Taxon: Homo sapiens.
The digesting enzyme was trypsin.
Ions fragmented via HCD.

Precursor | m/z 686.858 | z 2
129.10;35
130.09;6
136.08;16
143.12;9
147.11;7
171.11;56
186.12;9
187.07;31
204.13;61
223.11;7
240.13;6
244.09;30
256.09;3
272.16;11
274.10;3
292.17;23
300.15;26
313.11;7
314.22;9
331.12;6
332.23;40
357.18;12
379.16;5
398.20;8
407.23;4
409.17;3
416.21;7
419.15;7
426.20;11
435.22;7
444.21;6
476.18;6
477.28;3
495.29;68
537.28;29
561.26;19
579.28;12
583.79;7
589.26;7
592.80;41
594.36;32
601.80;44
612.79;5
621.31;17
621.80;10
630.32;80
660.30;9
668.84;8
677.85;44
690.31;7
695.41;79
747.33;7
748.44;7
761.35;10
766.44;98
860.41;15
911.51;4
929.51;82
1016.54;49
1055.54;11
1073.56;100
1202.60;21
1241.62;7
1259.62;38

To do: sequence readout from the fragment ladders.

For precursor m/z 686.858 and charge 2+: neutral mass 1371.701 Da.

y-ion series, C-terminus onward, starting at 19.018 (water plus a proton):
y1 147.11: +128.09 = K
y2 204.13: +57.02 = G
y3 332.23: +128.10 = K
y4 495.29: +163.06 = Y
y5 594.36: +99.07 = V
y6 695.41: +101.05 = T
y7 766.44: +71.03 = A
y8 929.51: +163.07 = Y
y9 1016.54: +87.03 = S
y10 1073.56: +57.02 = G
y11 1202.60: +129.04 = E
y12 1259.62: +57.02 = G
How far from the last y ion to MH+? 113.09 = L/I

Start at 1.007 (a proton) and follow the b series from the N-terminus:
b2 171.11: +170.10 = a gap that may be A + V, or G + L/I (this step gives no order)
b3 300.15: +129.04 = E
b4 357.18: +57.03 = G
b5 444.21: +87.03 = S

LGEGSYATVYKGK matches; calculated mass 1371.703 Da. These steps cannot tell L from I.

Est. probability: 99%
Fragment annotation: y1-H2O 129.10, y1-NH3 130.09, Y immonium 136.08, a2 143.12, y1 147.11, b2 171.11, y2-H2O 186.12, internal-GE 187.07, y2 204.13, internal-GEG 244.09, internal-EGS-H2O 256.09, a3 272.16, internal-EGS 274.10, internal-YK 292.17, b3 300.15, y3-H2O 314.22, internal-GEGS 331.12, y3 332.23, b4 357.18, internal-GSYA 379.16, a5 416.21, b5-H2O 426.20, internal-YATV 435.22, b5 444.21, y4-H2O 477.28, y4 495.29, y10^2 537.28, b6-H2O 589.26, y11-H2O^2 592.80, y5 594.36, y11^2 601.80, y12-H2O^2 621.31, y12-NH3^2 621.80, y12^2 630.32, b7-H2O 660.30, p-H2O^2 677.85, y6 695.41, y7-H2O 748.44, b8-H2O 761.35, y7 766.44, b9-H2O 860.41, y8 929.51, y9 1016.54, y10 1073.56, y11 1202.60, y12-H2O 1241.62, y12 1259.62